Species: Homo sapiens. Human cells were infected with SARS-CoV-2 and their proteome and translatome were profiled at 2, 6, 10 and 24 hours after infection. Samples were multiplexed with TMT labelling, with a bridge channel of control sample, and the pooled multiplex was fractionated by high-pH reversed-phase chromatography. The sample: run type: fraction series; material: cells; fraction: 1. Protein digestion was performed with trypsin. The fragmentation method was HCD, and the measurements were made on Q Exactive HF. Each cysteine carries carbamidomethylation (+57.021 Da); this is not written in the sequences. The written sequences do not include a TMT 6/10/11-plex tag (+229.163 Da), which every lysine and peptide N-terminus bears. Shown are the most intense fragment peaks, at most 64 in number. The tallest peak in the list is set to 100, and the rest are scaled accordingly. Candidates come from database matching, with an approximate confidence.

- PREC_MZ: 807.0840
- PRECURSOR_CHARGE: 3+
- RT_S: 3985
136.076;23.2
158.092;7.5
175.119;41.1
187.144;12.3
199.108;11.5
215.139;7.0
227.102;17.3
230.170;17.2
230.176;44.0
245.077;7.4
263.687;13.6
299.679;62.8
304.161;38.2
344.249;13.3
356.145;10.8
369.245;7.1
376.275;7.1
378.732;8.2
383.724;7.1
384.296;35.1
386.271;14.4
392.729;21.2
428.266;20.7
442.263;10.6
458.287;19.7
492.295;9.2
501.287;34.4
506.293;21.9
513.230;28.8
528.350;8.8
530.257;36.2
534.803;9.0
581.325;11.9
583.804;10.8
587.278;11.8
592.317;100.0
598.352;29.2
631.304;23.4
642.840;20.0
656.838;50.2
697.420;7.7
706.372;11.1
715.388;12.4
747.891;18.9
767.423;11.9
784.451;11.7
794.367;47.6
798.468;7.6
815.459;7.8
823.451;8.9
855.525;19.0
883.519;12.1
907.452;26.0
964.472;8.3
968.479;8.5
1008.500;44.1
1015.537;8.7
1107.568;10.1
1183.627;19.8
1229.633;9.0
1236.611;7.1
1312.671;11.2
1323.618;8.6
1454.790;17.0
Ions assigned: y1 +R = 175.119, y2 +E = 304.161, y4 +PE = 530.257, y5 +T = 631.304, y6 +Y = 794.367, y7 +L = 907.452, y8 +T = 1008.500, y9 +V = 1107.568, y10 +E = 1236.611, b1 +R = 386.271, b3 +PD = 598.352, b3^2 = 299.679, b4 +V = 697.420, b5 +S = 784.451, b5^2 = 392.729, b6 +V = 883.519, b6^2 = 442.263, b7^2 +Q = 506.293, b8^2 +G = 534.803, b9 +D = 1183.627, b9^2 = 592.317, b10 +E = 1312.671, b10^2 = 656.838, b11^2 +V = 706.372, y1-NH3 = 158.092, y4-NH3 = 513.230, b3-NH3 = 581.325, b5-NH3 = 767.423, b5-H2O^2 = 383.724, b9-NH3^2 = 583.804, b12-H2O^2 = 747.891, a6 = 855.525, internal-TL-CO = 187.144, internal-TP = 199.108, internal-TL = 215.139, internal-PE = 227.102, internal-DE = 245.077, internal-PEE = 356.145, immonium Y = 136.076, cleaved tag = 230.170
Candidate peptides:
  RPDVSVQGDEVTLYTPEER (99%)
Theoretical neutral mass: 2418.2230 Da
Matched intensity: 72%
Backbone bonds with an ion: 16 of 18
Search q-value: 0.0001
Protein match: Exosome complex component RRP45 (EXOSC9, Q06265)
Position in protein: 162-180
Species: Homo sapiens
Measured neutral mass: 2418.230 Da
Order not shown by the fragments: P2-D3, P16-E17